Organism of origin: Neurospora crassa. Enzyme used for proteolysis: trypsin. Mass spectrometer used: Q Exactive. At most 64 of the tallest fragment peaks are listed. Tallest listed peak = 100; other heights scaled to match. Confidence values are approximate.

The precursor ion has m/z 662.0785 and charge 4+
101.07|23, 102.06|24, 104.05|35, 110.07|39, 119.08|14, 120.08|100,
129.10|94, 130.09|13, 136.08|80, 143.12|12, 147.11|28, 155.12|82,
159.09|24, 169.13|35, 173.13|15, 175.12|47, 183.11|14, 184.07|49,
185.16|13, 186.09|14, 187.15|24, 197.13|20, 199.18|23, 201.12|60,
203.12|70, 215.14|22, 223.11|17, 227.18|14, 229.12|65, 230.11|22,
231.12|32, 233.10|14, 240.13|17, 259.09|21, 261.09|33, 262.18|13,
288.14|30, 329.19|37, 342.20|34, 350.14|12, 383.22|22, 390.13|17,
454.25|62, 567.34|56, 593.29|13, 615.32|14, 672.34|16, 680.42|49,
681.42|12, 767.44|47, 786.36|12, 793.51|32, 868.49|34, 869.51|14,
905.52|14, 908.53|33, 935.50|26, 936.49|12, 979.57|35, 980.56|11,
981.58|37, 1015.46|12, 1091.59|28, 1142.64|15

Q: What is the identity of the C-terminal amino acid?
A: Arginine (R).

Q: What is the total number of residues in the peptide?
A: 23 residues long.

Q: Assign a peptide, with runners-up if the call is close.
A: {"TQKEEVDGQVMEEYADLLIAHAR": "99%"}

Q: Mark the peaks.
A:
  101.07 immonium Q
  102.06 immonium E
  104.05 immonium M
  110.07 immonium H
  136.08 immonium Y
  175.12 y1
  230.11 b2
  342.20 int(DLL)
  350.14 int(YAD)
  383.22 y3
  390.13 int(MEE)
  454.25 y4
  567.34 y5
  680.42 y6
  793.51 y7
  908.53 y8
  979.57 y9
  1142.64 y10

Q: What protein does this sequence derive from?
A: Uncharacterized protein (NCU02901, Q7SHK3), residues 151 to 173.

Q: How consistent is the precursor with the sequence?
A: The mass error is +1.7 ppm, as the calculated m/z is 662.0773.

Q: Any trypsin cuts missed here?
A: No cut occurred after K3, so the count is 1.